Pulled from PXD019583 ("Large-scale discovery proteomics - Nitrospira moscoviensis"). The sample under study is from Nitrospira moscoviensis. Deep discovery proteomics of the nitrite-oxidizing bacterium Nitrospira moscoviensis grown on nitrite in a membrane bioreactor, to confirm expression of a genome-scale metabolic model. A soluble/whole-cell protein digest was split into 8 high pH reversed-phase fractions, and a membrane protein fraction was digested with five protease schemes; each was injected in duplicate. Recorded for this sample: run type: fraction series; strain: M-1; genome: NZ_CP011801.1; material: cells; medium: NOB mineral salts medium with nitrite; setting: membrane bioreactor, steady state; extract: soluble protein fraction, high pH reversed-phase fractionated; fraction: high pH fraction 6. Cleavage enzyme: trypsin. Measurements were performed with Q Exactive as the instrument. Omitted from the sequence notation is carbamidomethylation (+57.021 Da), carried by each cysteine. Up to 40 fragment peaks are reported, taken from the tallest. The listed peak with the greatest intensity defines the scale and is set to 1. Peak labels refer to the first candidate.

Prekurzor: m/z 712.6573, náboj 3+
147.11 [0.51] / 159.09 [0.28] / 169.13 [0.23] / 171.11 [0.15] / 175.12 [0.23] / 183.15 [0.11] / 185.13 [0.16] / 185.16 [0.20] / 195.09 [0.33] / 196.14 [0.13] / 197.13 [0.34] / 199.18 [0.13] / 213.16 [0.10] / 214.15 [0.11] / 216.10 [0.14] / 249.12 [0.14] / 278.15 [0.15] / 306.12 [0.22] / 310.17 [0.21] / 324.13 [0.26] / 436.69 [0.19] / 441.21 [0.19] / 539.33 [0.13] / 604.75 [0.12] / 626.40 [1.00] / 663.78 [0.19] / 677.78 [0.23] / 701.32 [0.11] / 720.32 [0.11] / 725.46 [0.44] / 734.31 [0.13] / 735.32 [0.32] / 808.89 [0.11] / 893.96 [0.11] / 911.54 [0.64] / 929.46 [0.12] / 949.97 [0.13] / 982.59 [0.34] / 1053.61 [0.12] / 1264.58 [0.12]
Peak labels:
* 147.11 = y1
* 159.09 = immonium W
* 195.09 = b2
* 306.12 = b3-H2O
* 310.17 = y2
* 324.13 = b3
* 436.69 = b7^2+
* 441.21 = y3
* 677.78 = b11^2+
* 701.32 = y11^2+
* 734.31 = b12^2+
* 735.32 = b6
* 1264.58 = y10
Top hit: HGEPWQHYDGFILDMYK, very high, 99%
Elemental formula: C100H134N24O27S
Error: -3.3 ppm
Explained intensity: 35%
Backbone bonds with an ion: 9 of 16
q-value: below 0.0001
Source protein: Putative NiFe hydrogenase large subunit (NITMOv2_1640, A0A088NAA0)
Species: Nitrospira moscoviensis
Observed mass: 2134.950 Da
Stretches of unproven order: H1-G2, P4-Q6, Y8-F11, L13-D14